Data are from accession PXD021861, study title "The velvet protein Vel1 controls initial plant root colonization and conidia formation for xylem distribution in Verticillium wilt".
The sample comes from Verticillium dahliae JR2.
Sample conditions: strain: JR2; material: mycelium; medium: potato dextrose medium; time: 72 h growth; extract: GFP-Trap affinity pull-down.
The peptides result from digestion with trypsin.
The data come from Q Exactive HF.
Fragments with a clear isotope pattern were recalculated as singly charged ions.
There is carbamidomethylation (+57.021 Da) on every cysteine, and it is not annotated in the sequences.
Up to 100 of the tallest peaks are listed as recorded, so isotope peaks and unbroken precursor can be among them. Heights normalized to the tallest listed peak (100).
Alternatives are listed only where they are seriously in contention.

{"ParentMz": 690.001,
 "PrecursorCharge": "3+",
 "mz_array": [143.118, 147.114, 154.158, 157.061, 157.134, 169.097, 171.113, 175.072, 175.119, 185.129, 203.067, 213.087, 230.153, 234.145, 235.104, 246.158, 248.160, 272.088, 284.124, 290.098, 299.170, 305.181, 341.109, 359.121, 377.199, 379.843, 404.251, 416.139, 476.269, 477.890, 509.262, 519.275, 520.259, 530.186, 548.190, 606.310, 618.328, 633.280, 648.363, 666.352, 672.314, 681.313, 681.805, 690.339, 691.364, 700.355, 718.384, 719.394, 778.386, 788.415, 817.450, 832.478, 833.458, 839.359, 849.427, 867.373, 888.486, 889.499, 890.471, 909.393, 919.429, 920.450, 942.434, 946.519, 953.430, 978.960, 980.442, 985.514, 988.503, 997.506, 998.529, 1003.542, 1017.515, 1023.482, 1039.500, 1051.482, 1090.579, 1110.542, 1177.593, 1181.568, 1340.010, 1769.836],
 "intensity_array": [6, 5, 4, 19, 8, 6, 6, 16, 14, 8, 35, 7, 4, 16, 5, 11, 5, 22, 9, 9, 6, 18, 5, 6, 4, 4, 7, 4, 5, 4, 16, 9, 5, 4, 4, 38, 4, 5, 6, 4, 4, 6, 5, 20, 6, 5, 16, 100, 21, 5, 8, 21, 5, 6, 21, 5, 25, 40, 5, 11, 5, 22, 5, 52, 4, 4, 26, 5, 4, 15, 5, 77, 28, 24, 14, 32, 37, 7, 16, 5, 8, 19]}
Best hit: IANPDAYAAAAPAASSGAVETK and a sodium ion in place of a proton (+21.982 Da), position not fixed by the fragments (prob. 90%)
Species: Verticillium dahliae | Precursor neutral mass: 2066.981 Da
What each peak is: y1 +K 147.11; y2 +T 248.16; y3 +E 377.20; y4 +V 476.27; y8 778.39; y9 +A 849.43; y10 +A 920.45; y11 +P 1017.52; y11²⁺ 509.26; y19 1769.84; y20²⁺ +N 942.43; b2 +IA 185.13; b3 +N 299.17; b9 909.39; b10 +A 980.44; b11 +A 1051.48; y2-H2O 230.15; a2 157.13; a11 1023.48